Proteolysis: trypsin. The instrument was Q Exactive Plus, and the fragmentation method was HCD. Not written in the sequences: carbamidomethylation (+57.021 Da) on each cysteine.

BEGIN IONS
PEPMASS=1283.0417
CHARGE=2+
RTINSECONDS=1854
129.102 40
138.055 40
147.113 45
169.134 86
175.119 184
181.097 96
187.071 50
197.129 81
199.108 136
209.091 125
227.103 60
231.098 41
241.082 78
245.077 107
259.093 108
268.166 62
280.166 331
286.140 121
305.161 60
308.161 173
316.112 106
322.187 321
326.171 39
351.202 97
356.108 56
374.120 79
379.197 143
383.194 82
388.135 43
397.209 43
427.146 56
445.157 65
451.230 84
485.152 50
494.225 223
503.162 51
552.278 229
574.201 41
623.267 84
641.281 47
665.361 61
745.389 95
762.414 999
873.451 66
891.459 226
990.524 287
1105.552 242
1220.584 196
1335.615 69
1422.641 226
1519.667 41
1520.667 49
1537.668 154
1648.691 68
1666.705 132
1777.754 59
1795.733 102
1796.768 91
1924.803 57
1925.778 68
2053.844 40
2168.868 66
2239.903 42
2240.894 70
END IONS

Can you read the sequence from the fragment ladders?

Precursor neutral mass is 2564.069 Da (m/z 1283.0417, charge state 2+).

The y series goes from the C-terminus, and its starting value is water plus a proton (19.018):
y1 175.119: +156.101 = R
y2 322.187: +147.068 = F
y3 451.230: +129.043 = E
y4 552.278: +101.048 = T
y5 665.361: +113.083 = L/I
y6 762.414: +97.053 = P
y7 891.459: +129.045 = E
y8 990.524: +99.065 = V
y9 1105.552: +115.028 = D
y10 1220.584: +115.032 = D
y11 1335.615: +115.031 = D
y12 1422.641: +87.026 = S
y13 1537.668: +115.027 = D
y14 1666.705: +129.037 = E
y15 1795.733: +129.028 = E
End of the y ladder to MH+: 769.34 = unidentified residues

b series, N-terminal end first, starting from the mass of a proton (1.007):
b2 227.103: +226.096 = maybe E + P; order not shown
b3 326.171: +99.068 = V
b4 397.209: +71.038 = A
b6 641.281: +244.072 = maybe D + E, or M(+15.99) + P; order not shown

b 641.281 plus y 1795.733 differs from the neutral mass plus two protons by 129.07 = E

So far the sequence reads (226.096 Da)VA(244.072 Da)EEEDSDDDVEPLTEFR, with masses in place of the unread parts. Any L could be I.

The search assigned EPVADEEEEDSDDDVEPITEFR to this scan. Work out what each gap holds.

226.096 = EP (calculated 226.095)
244.072 = DE (calculated 244.070)
Its calculated mass is 2564.056 Da, and the precursor gives 2564.069.

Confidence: confident, 99%
Assigned peaks:
762.41	y6
322.19	y2
990.52	y8
1105.55	y9
552.28	y4
891.46	y7
1422.64	y12
494.23	b5-H2O
1220.58	y10
175.12	y1
308.16	b3-H2O
1537.67	y13
379.20	b4-H2O
199.11	a2
1666.71	y14
209.09	b2-H2O
286.14	VAD internal
259.09	EE internal
245.08	DE internal
316.11	ADE internal
1795.73	y15
745.39	y6-NH3
169.13	PV-CO internal
623.27	b6-H2O
451.23	y3
383.19	PVAD internal
197.13	PV internal
374.12	DEE internal
241.08	EE-H2O internal
2240.89	y19+i
1335.62	y11
1648.69	y14-H2O
873.45	y7-H2O
2168.87	y18
445.16	ADEE internal
268.17	PVA internal
665.36	y5
305.16	y2-NH3
227.10	b2
1777.75	y15-H2O
1924.80	y16
356.11	DEE-H2O internal
503.16	DEEE internal
187.07	AD internal
1520.67	y13-H2O+i
641.28	b6
388.14	EEE internal
397.21	b4
2239.90	y19
231.10	TE internal
1519.67	y13-H2O
2053.84	y17
326.17	b3